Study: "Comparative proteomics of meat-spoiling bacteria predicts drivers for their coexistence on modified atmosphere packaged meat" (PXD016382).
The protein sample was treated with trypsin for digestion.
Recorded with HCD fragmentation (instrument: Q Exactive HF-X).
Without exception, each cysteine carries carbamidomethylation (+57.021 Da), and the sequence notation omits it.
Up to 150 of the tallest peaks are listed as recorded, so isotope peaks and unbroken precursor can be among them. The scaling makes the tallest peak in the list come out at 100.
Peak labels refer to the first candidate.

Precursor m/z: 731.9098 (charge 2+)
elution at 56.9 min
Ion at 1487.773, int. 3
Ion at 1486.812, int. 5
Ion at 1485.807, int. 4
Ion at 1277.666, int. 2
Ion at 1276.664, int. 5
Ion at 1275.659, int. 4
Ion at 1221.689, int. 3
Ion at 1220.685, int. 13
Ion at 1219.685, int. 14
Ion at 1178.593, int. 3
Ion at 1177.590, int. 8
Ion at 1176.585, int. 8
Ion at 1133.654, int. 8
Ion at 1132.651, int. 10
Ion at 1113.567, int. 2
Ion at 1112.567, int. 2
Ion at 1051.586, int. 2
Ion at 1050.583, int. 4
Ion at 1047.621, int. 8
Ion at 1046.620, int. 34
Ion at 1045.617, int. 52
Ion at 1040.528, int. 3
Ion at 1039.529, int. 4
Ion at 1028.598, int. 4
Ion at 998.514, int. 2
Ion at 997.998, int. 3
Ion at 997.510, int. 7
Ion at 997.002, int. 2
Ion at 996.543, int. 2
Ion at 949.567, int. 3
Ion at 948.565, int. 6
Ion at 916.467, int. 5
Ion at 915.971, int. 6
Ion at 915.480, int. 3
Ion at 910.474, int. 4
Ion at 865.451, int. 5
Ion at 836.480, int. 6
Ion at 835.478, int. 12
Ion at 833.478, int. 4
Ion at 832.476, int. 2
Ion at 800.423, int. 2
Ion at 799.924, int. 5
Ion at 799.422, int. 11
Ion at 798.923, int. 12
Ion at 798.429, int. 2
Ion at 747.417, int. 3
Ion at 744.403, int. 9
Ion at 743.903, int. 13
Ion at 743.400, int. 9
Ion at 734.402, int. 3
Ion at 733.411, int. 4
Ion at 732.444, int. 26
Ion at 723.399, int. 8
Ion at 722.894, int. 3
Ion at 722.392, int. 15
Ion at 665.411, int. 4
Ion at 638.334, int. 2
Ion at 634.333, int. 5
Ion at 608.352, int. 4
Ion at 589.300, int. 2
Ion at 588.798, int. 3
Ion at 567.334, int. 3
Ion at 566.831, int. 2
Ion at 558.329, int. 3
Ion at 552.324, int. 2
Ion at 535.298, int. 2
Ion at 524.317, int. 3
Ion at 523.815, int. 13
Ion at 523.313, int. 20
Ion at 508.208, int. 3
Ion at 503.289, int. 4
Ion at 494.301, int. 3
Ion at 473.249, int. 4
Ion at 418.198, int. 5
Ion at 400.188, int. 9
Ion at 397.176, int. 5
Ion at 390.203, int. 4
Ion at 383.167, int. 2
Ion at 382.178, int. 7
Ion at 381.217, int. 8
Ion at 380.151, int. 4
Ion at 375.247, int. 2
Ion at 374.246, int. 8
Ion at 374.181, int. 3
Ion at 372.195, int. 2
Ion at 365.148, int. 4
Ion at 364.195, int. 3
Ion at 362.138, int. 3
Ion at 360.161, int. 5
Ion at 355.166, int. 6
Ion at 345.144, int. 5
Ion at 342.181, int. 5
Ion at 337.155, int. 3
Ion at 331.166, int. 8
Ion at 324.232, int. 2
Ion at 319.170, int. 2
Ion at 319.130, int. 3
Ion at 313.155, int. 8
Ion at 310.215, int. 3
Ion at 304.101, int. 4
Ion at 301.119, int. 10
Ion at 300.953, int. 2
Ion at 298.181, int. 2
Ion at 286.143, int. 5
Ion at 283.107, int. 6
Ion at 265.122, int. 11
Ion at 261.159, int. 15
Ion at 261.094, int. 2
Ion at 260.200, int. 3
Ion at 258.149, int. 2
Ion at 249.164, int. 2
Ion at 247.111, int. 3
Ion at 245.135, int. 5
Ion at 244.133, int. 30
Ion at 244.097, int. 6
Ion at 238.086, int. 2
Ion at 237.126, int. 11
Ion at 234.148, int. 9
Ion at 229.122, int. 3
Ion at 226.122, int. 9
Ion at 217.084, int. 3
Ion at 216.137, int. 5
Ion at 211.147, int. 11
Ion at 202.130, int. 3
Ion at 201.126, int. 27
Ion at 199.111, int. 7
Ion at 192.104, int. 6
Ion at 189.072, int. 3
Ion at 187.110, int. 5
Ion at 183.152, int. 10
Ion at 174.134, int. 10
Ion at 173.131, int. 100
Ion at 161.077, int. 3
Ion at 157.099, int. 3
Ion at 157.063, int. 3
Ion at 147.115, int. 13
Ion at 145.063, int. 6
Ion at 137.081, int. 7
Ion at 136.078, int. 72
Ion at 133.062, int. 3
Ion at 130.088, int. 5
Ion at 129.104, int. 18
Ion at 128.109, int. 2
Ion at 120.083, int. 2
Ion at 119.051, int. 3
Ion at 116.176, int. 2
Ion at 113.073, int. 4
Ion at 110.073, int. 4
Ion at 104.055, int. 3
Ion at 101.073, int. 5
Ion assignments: y1 147.115, y2 234.148, y3 381.217, y4 494.301, y5 608.352, y6 722.392, y7 835.478, y8 948.565, y9 1045.617, y9^2+ 523.313, y10 1132.651, y10^2+ 566.831, y11 1219.685, b2 145.063, b3 244.133, b4 331.166, b5 418.198, y1-H2O 129.104, y1-NH3 130.088, y3-NH3 364.195, y9-NH3 1028.598, b3-H2O 226.122, b4-H2O 313.155, b5-H2O 400.188, a3 216.137, a5 390.203, internal-SPL 298.181, internal-PLI 324.232, internal-INN 342.181, internal-PLINN 552.324, internal-PLINNL 665.411, imm F 120.083, b3 M+1 245.135, y9^2+ M+1 523.815, y9^2+ M+2 524.317, y10^2+ M+1 567.334, y6 M+1 723.399, y7 M+1 836.480, y8 M+1 949.567, y9 M+1 1046.620, y9 M+2 1047.621, y10 M+1 1133.654, y11 M+1 1220.685, y11 M+2 1221.689
Likeliest peptide: SGVSSPLINNLFSK, almost certain
Modifications: none
Calculated monoisotopic mass: 1461.7827 Da
Precursor mass error: +15.2 ppm
Matched intensity: 37%
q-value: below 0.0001
Protein match: DNA polymerase III PolC-type (polC, A0A7Z8G3P4)
Residues: 104-117
Protein's organism: Carnobacterium divergens
Order not shown by the fragments: S1-G2